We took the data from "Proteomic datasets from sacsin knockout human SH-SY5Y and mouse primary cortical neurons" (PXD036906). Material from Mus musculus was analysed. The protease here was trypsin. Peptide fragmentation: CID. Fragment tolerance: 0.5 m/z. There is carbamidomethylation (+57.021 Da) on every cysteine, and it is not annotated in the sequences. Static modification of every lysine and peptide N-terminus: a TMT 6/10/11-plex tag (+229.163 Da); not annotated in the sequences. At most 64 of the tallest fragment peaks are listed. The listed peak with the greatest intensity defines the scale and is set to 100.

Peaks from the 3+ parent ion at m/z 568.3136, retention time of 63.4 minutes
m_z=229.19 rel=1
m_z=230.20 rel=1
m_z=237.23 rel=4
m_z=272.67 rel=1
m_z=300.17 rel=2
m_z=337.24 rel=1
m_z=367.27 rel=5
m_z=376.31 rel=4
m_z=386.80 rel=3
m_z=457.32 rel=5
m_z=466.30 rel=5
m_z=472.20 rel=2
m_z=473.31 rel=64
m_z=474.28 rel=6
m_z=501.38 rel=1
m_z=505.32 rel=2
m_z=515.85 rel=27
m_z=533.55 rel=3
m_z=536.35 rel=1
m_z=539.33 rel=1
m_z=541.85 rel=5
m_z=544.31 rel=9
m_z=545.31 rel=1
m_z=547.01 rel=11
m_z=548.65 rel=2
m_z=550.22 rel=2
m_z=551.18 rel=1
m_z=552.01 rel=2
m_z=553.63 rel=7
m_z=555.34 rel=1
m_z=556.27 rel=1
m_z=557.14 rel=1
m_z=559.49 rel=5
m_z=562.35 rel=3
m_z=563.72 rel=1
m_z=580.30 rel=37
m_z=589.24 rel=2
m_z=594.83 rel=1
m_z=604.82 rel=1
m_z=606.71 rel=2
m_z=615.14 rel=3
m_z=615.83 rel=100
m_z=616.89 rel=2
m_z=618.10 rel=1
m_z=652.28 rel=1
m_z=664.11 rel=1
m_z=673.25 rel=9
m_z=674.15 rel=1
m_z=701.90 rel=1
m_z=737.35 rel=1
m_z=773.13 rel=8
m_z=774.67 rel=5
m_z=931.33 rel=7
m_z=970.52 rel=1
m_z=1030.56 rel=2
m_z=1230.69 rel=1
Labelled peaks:
- 376.31: y1 +K
- 473.31: y2 +P
- 544.31: y3 +A
- 386.80: y5²⁺ +VE
- 931.33: b6
- 466.30: b6²⁺
- 515.85: b7²⁺ +V
- 580.30: b8²⁺ +E
- 457.32: b6-H2O²⁺
- 615.83: y9²⁺ or b9²⁺
- 673.25: y4 or y10²⁺
- 562.35: precursor-H2O³⁺
- 474.28: y2 isotope
- 545.31: y3 isotope
Peptide candidates:
  ENEESIVEAPK | 99%
PTMs: only the fixed ones
Matched intensity: 74%
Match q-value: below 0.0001
Protein match: G-protein coupled receptor-associated sorting protein 1 (Gprasp1, Q5U4C1)
Neutral mass: 1701.919 Da